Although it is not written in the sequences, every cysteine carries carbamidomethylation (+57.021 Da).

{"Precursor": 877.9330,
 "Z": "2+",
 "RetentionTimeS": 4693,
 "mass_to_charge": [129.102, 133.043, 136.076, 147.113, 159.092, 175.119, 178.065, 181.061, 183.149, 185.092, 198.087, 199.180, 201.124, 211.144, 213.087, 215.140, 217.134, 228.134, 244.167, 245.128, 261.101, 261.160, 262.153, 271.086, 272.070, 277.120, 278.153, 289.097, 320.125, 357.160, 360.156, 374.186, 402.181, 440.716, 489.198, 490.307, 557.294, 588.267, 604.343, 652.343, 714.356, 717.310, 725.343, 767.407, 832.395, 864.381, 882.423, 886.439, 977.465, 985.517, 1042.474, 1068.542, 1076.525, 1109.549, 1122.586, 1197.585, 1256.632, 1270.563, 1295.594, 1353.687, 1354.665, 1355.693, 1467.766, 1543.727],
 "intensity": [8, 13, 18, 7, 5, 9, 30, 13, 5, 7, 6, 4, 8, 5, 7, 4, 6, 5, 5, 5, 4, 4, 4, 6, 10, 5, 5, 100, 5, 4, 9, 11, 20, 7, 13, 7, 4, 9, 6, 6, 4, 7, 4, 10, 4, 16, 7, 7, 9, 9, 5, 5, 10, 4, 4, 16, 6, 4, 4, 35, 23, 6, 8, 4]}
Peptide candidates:
* CQIPFDEVEFLVMK, probability 99%
Mods: only the fixed ones
Elemental formula: C80H123N17O23S2
Precursor mass error: +5.4 ppm
Explained intensity: 44%
Neutral mass: 1753.851 Da
Stretches of unproven order: C1-Q2, D6-F10, L11-V12
Assignments:
- y1 +K, 147.113
- y2 +M, 278.153
- y4 +LV, 490.307
- y9, 1109.549
- y10 +F, 1256.632
- y11 +P, 1353.687
- b2 +CQ, 289.097
- b3 +I, 402.181
- y1-H2O, 129.102
- b2-H2O, 271.086
- b2-NH3, 272.070
- a1, 133.043
- a2, 261.101
- a3, 374.186
- int(PFD), 360.156
- int(PFDE), 489.198
- int(PFDEV), 588.267
- int(PFDEVE), 717.310

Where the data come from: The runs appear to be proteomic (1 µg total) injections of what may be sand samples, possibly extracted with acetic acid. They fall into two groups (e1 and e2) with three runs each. The peptides come from proteins digested with trypsin. Method used for fragmentation: HCD.